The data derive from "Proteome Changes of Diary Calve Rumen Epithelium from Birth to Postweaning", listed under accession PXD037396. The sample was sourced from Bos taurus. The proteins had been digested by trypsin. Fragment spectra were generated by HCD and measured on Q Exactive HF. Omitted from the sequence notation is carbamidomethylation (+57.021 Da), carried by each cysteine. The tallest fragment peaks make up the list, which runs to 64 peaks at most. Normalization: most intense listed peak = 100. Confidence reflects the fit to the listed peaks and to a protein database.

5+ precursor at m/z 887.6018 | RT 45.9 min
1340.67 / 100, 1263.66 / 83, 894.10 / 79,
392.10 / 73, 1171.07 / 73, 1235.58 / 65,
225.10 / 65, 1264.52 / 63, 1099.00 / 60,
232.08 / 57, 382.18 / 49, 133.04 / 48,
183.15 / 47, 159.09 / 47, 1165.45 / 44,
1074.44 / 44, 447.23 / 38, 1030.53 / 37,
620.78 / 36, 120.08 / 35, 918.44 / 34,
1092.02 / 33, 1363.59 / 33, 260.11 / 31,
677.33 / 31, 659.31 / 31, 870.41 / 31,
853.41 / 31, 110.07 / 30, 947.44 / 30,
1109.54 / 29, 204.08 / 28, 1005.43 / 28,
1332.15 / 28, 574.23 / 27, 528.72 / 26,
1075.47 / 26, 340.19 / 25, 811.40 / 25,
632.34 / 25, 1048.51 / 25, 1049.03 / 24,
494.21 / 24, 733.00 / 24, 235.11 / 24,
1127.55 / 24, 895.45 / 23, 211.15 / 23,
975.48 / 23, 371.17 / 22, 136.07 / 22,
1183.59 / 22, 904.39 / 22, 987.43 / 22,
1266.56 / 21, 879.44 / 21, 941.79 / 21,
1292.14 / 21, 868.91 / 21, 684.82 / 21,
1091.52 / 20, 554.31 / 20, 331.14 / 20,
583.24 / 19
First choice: AYHPQCFTCVVCACPLEGTSFIVDQANRPHCVPDYHK
Probability correct: 0.99
Other contenders: nothing close
PTMs: only the fixed ones; Elemental formula: C192H285N55O57S5; Precursor error: +0.7 ppm; Backbone bonds with an ion: 18 of 36; Protein match: Zyxin (ZYX, F6PUM3); Position in protein: 504-540; Residues the ladder does not order: A1-Y2, H3-F7, C12-A13, G18-T19, F21-I22, Q25-V32, P33-D34, Y35-K37
Peak identities: [(110.07, "imm(H)"), (120.08, "imm(F)"), (133.04, "imm(C(cam))"), (136.07, "imm(Y)"), (183.15, "internal PL-CO"), (204.08, "internal CA-CO"), (211.15, "internal PL"), (232.08, "internal CA"), (235.11, "b2"), (260.11, "internal CV"), (340.19, "internal PLE"), (371.17, "internal CPL"), (392.10, "internal CAC"), (447.23, "y3"), (494.21, "b8-H2O++"), (574.23, "b9-H2O++"), (583.24, "b9++"), (659.31, "y5"), (811.40, "y13++"), (868.91, "y14++"), (894.10, "y23+++"), (904.39, "b7"), (918.44, "y15++"), (947.44, "y24+++"), (987.43, "b8-H2O"), (1005.43, "b8"), (1048.51, "y17++"), (1092.02, "y18++"), (1165.45, "b9"), (1171.07, "y20++"), (1235.58, "y21++"), (1264.52, "b10"), (1292.14, "y22++"), (1332.15, "y23-NH3++"), (1340.67, "y23++"), (1363.59, "b11")]